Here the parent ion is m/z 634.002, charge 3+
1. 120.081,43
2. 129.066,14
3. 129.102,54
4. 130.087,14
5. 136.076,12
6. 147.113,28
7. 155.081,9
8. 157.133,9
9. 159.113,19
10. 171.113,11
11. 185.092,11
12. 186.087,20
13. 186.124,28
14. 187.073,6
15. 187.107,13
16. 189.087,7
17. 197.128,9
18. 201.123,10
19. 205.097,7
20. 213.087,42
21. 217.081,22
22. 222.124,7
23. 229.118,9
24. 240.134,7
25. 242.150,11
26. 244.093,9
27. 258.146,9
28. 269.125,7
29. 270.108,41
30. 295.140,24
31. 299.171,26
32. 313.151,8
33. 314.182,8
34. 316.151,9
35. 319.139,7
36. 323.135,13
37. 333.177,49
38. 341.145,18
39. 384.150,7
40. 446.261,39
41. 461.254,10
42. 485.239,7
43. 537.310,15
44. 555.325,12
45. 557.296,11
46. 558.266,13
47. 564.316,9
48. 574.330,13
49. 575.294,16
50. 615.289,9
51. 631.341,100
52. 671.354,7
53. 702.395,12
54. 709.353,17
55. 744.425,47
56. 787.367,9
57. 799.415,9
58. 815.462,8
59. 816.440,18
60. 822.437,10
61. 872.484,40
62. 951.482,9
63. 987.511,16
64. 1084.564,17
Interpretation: GAIGKQFNPDGAIGQIGEK
Est. probability: 99%
Modifications: none
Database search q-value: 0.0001
Termini: one end was not made by the enzyme
Assigned peaks:
1. 120.081,43 [imm. F]
2. 129.066,14 [b2]
3. 129.102,54 [y1-H2O]
4. 130.087,14 [y1-NH3]
5. 136.076,12 [?]
6. 147.113,28 [y1]
7. 155.081,9 [?]
8. 157.133,9 [?]
9. 159.113,19 [?]
10. 171.113,11 [IG internal]
11. 185.092,11 [PD-CO internal]
12. 186.087,20 [GQ internal]
13. 186.124,28 [GK internal]
14. 187.073,6 [GE internal]
15. 187.107,13 [?]
16. 189.087,7 [?]
17. 197.128,9 [?]
18. 201.123,10 [?]
19. 205.097,7 [?]
20. 213.087,42 [PD internal]
21. 217.081,22 [?]
22. 222.124,7 [?]
23. 229.118,9 [?]
24. 240.134,7 [?]
25. 242.150,11 [b3]
26. 244.093,9 [DGA internal]
27. 258.146,9 [y2-H2O]
28. 269.125,7 [?]
29. 270.108,41 [PDG internal]
30. 295.140,24 [?]
31. 299.171,26 [b4]
32. 313.151,8 [?]
33. 314.182,8 [GKQ internal]
34. 316.151,9 [y3-NH3]
35. 319.139,7 [?]
36. 323.135,13 [?]
37. 333.177,49 [y3]
38. 341.145,18 [PDGA internal]
39. 384.150,7 [NPDG internal]
40. 446.261,39 [y4]
41. 461.254,10 [GKQF internal]
42. 485.239,7 [?]
43. 537.310,15 [b6-H2O]
44. 555.325,12 [b6]
45. 557.296,11 [y5-NH3]
46. 558.266,13 [?]
47. 564.316,9 [?]
48. 574.330,13 [?]
49. 575.294,16 [?]
50. 615.289,9 [?]
51. 631.341,100 [y6]
52. 671.354,7 [?]
53. 702.395,12 [b7]
54. 709.353,17 [?]
55. 744.425,47 [y7]
56. 787.367,9 [?]
57. 799.415,9 [b8-NH3]
58. 815.462,8 [y8]
59. 816.440,18 [b8]
60. 822.437,10 [?]
61. 872.484,40 [y9]
62. 951.482,9 [?]
63. 987.511,16 [y10]
64. 1084.564,17 [y11]

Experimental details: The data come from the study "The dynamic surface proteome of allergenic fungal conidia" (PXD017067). Conditions of this sample: organism: Alternaria alternata; material: resting conidia. The enzyme used for digestion was trypsin. Recorded on Q Exactive.